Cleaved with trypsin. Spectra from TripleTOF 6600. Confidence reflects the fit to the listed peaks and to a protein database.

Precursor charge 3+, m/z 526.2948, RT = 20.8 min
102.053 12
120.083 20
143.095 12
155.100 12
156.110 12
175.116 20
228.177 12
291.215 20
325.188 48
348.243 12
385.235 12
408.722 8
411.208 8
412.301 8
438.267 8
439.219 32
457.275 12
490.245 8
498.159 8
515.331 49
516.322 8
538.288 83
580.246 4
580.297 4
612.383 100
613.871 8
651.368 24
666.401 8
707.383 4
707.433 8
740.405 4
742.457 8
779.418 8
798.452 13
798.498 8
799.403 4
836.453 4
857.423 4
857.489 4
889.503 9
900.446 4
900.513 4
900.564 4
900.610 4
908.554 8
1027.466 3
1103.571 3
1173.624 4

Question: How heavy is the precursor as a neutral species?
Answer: (m/z − 1.00728) × 3 = 1575.863 Da.

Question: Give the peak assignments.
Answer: 612.383: y6; 538.288: b3; 515.331: y5; 325.188: int PGAV; 439.219: b2; 651.368: b4; 175.116: y1; 798.452: y8; 779.418: b5; 836.453: b6

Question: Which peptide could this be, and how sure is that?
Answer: {"(+144.10)-YMVIQGEPGAVIR": "confident, 99%"}

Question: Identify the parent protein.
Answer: Profilin (COLO4_34718, A0A1R3GJQ3), residues 74 to 86; it is shared, with other genes numbering 2.

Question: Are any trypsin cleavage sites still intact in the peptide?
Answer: No.